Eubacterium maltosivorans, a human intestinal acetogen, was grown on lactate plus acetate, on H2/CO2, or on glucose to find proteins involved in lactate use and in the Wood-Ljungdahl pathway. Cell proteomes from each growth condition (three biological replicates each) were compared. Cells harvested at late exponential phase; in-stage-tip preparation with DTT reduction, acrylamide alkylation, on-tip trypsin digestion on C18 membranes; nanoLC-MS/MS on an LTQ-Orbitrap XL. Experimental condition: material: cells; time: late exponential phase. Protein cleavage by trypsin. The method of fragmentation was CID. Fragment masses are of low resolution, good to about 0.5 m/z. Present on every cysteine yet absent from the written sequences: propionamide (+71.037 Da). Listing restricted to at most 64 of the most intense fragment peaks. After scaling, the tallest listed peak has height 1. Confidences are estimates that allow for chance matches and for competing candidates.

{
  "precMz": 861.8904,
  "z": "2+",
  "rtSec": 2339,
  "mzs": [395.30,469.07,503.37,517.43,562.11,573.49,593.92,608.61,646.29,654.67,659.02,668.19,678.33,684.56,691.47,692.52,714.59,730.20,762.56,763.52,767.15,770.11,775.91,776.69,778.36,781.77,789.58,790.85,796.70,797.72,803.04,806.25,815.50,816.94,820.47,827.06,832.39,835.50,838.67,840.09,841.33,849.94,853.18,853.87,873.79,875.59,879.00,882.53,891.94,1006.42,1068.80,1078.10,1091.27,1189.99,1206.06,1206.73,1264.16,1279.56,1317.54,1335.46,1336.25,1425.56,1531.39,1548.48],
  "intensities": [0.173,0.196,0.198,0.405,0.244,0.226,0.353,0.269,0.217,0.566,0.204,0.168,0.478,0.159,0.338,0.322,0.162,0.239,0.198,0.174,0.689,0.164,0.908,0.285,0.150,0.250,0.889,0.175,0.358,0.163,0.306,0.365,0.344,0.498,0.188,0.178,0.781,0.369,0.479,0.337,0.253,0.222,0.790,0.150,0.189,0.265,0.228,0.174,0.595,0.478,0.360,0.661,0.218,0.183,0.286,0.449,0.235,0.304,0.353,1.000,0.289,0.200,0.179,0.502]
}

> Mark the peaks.
691.47,y_5+
762.56,y_6+ +A
1006.42,y_8+ +DE
1206.73,y_10+ +EA
1335.46,y_11+ +E
775.91,y_13++ +SK
646.29,b_6+
832.39,b_8+ +AD
517.43,y_4+ or b_5+
853.18,precursor-H2O++

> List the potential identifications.
TASKEEADEACGWVR
Estimated confidence: near certain, 99%
Close rivals: none found

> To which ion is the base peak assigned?
That peak, m/z 1335.46, is y_11+: the last 11 residues (EEADEACGWVR), charge 1+.

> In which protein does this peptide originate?
Triosephosphate isomerase (tpiA, A0A4P9CB37), residues 175 to 189.